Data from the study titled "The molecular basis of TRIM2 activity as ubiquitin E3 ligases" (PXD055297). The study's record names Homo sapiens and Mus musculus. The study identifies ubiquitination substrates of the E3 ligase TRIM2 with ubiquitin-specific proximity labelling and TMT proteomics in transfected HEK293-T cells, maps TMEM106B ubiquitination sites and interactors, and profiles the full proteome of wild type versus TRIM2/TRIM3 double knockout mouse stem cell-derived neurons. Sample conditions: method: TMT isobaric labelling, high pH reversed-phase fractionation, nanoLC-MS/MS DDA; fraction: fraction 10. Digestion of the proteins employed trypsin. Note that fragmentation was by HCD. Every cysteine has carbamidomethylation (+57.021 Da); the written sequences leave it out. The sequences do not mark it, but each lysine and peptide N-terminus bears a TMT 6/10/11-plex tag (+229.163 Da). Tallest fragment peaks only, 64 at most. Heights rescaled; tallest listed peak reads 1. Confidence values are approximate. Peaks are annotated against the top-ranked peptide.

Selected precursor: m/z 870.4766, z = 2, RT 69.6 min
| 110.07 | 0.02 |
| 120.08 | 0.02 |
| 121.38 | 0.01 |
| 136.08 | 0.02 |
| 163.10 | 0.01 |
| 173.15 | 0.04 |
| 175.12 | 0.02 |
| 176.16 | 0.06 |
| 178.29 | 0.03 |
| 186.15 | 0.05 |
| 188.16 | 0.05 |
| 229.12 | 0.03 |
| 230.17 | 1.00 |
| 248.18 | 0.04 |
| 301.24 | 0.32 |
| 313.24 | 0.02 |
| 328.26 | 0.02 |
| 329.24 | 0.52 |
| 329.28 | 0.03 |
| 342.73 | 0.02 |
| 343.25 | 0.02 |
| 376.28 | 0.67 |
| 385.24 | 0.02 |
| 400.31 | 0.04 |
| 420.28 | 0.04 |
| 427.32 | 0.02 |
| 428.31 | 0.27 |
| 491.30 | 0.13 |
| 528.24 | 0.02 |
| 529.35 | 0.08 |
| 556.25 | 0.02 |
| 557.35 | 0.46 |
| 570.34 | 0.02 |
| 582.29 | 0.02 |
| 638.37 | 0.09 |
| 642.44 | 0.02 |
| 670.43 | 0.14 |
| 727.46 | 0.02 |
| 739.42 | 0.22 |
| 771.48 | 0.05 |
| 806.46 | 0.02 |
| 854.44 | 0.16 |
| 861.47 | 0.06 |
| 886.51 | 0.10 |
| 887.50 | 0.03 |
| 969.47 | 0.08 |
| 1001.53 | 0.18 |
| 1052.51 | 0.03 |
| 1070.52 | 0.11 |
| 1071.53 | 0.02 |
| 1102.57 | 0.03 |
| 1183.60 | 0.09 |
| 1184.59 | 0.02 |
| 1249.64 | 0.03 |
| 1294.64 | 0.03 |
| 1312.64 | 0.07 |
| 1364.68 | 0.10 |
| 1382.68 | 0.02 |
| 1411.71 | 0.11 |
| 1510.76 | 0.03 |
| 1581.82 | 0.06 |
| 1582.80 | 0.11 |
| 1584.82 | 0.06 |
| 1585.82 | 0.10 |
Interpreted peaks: F immonium 120.08, VE internal 229.12, whole tag 230.17, a(1) 301.24, b(1) 329.24, y(1) 376.28, a(2) 400.31, b(2) 428.31, y(2) 491.30, a(3) 529.35, b(3) 557.35, y(3) 638.37, a(4) 642.44, b(4) 670.43, y(4) 739.42, b(5) 771.48, y(5) 854.44, prec-H2O++ 861.47, b(6) 886.51, y(6) 969.47, b(7) 1001.53, y(7)-H2O 1052.51, y(7) 1070.52, b(8) 1102.57, y(8) 1183.60, b(9) 1249.64, y(9)-H2O 1294.64, y(9) 1312.64, b(10) 1364.68, y(10) 1411.71
Top hit: VVELTDDTFDK (prob. 99%)
Chemical formula: C72[13C]8H128N14[15N]2O26 | Monoisotopic mass: 1738.9395 Da | Precursor mass error: -0.5 ppm | Explained intensity: 83% | Cleavages seen: 10 of 10 | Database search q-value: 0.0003 | Protein: Protein disulfide-isomerase A6 (Pdia6, Q922R8) | Position in protein: 162-172 | Protein's organism: Mus musculus | Measured neutral mass: 1738.939 Da | Specificity: one end was not made by the enzyme | Order not shown by the fragments: none